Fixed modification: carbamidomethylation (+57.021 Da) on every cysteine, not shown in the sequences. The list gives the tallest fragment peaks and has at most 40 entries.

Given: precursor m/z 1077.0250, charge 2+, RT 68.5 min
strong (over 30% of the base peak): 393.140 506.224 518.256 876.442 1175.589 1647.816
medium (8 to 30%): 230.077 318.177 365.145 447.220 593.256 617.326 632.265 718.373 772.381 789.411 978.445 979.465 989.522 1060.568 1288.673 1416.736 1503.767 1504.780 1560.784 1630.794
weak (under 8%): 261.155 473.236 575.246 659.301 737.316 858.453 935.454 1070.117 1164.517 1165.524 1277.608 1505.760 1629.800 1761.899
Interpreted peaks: 261.155: y2 +NK | 318.177: y3 +G | 447.220: y4 +E | 518.256: y5 +A | 617.326: y6 +V | 718.373: y7 +T | 789.411: y8 +A | 876.442: y9 +S | 989.522: y10 +L | 1060.568: y11 +A | 1175.589: y12 +D | 1288.673: y13 +L | 1416.736: y14 +Q | 1503.767: y15 +S | 1560.784: y16 +G | 1647.816: y17 +S | 230.077: b2 +(carb)-GE | 393.140: b3 +Y | 506.224: b4 +L | 593.256: b5 +S | 737.316: b7 +GS | 978.445: b9 +QL | 1164.517: b11 +DA | 1277.608: b12 +L | 772.381: y8-NH3 | 1629.800: y17-H2O | 1630.794: y17-NH3 | 575.246: b5-H2O | 632.265: b6-H2O | 365.145: a3 | 1165.524: b11 iso1 | 1504.780: y15 iso1
Best candidate: (carb)-GEYLSGSQLDALSATVAEGNK
Estimated confidence: 85%
Lower-ranked matches: nothing close
Formula: C90H145N25O36; Calculated mass: 2152.0284 Da; Explained intensity: 93%; Cleavages seen: 18 of 20; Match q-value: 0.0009; Taxon: Synechocystis sp.; Precursor neutral mass: 2152.035 Da

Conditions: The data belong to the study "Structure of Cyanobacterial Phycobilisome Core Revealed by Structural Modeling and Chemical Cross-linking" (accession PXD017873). Sample organism: Synechocystis sp. PCC 6803 substr. GT-S. Sample details: treatment: BS3 chemical cross-linking. Enzyme used for proteolysis: trypsin. The instrument used was Q Exactive HF.